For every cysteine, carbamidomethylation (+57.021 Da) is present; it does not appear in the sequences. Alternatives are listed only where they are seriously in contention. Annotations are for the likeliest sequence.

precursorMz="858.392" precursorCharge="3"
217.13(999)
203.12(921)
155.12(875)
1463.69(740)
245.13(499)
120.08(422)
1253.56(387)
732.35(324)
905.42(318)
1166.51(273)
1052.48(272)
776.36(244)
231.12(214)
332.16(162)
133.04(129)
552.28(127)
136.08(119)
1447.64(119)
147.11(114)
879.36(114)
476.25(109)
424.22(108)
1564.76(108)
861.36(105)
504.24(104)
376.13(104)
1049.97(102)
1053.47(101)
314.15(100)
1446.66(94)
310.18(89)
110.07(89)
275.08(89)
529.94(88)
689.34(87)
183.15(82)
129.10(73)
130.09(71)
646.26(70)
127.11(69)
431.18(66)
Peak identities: y1 = 147.11 | y2 = 310.18 | y3 = 424.22 | y4 = 552.28 | y5 = 689.34 | y6 = 776.36 | y7 = 905.42 | y8 = 1052.48 | y9 = 1166.51 | y10 = 1253.56 | y12 = 1463.69 | y12^2 = 732.35 | y13 = 1564.76 | b2 = 231.12 | y1-H2O = 129.10 | y1-NH3 = 130.09 | y12-NH3 = 1446.66 | a2 = 203.12 | internal PF-CO = 217.13 | internal PF = 245.13 | internal CN = 275.08 | internal PFS-H2O = 314.15 | internal PFS = 332.16 | internal CNT = 376.13 | H immonium = 110.07 | F immonium = 120.08 | C(cam) immonium = 133.04 | Y immonium = 136.08
Possible identities:
#1 VMPFSTACNTPLSNFESHQNYK selected as M+1 (confidence 90%)
Molecular formula: C112H166N30O36S2; Monoisotopic mass: 2571.1522 Da; Matched intensity: 78%; Cleavages seen: 13 of 21; From protein: Isoleucine--tRNA ligase, cytoplasmic (IARS1, P41252); Protein positions: 178-199; Protein's organism: Homo sapiens; Stretches of unproven order: V1-M2, P3-N9, P11-L12

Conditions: The biological material was derived from Homo sapiens. Experimental condition: material: liver tissue; method: LC-MS/MS, Q Exactive HF. Proteolytic enzyme: trypsin. The fragmentation method was HCD.